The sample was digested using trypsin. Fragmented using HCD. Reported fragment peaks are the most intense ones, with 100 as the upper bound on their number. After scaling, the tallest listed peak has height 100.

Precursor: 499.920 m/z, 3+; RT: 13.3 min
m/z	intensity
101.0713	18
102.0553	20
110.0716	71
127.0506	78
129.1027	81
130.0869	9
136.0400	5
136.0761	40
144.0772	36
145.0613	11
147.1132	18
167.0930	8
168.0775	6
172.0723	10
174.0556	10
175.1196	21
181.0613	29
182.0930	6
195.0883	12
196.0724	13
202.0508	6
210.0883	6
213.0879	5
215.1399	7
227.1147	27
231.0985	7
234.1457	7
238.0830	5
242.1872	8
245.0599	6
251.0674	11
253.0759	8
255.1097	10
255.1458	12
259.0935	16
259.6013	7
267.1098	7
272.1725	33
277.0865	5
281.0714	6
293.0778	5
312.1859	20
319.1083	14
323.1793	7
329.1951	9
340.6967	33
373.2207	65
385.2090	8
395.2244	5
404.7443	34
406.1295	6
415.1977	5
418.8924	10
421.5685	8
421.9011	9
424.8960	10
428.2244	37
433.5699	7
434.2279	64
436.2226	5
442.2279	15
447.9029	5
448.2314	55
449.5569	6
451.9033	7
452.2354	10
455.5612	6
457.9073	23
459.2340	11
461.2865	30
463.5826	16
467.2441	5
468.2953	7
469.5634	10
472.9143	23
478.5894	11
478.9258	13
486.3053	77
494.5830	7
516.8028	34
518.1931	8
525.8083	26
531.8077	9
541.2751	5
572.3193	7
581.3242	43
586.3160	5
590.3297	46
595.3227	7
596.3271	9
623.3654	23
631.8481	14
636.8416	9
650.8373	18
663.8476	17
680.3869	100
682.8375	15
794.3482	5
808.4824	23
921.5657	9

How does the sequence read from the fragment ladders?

A precursor at m/z 499.920 with charge 3+ means a neutral mass of 1496.738 Da.

y ladder, read from the C-terminal end, beginning with water plus a proton (19.018):
y1 175.1196: +156.1018 = R
y2 272.1725: +97.0529 = P
y3 373.2207: +101.0482 = T
y4 486.3053: +113.0846 = L/I
y5 623.3654: +137.0601 = H
y6 680.3869: +57.0215 = G
y7 808.4824: +128.0955 = K
y8 921.5657: +113.0833 = L/I
The whole peptide (MH+) lies 576.18 above the last y ion, matching unidentified residues

Series: b; read from: N-terminus; start: a proton (1.007):
b1 172.0723: +171.0650 = N with the terminal +57.02
b2 319.1083: +147.0360 = M(+15.99)

Across the two ladders, b 319.1083 to the complement of y 921.5657: 258.08 = possibly E + E

Sequence with mass gaps: [Carbamidomethyl]-NM[Oxidation][gap 258.08]LKGHLTPR. L stands for leucine or isoleucine, which have the same mass.

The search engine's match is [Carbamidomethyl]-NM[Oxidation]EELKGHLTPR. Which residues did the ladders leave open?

258.08: EE, 258.085 by calculation
Its calculated mass is 1496.741 Da, and the precursor gives 1496.738.

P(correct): 0.90
Fragment ions:
  102.0553 immonium E
  110.0716 immonium H
  144.0772 a1
  167.0930 GH-CO internal
  172.0723 b1
  175.1196 y1
  195.0883 GH internal
  215.1399 LT internal
  231.0985 EE-CO internal
  242.1872 LK internal
  255.1097 b2-CH4SO
  255.1458 y2-NH3
  259.0935 EE internal
  272.1725 y2
  277.0865 M[Oxidation]E internal
  312.1859 y5++
  319.1083 b2
  340.6967 y6++
  373.2207 y3
  404.7443 y7++
  406.1295 M[Oxidation]EE internal
  461.2865 y8++
  468.2953 y4-H2O
  478.5894 p-CH4SO+++
  478.9258 p-CH4SO+++ isotope
  486.3053 y4
  516.8028 y9-H2O++
  525.8083 y9++
  581.3242 y10-H2O++
  590.3297 y10++
  623.3654 y5
  631.8481 y11-CH4SO++
  663.8476 y11++
  680.3869 y6
  808.4824 y7
  921.5657 y8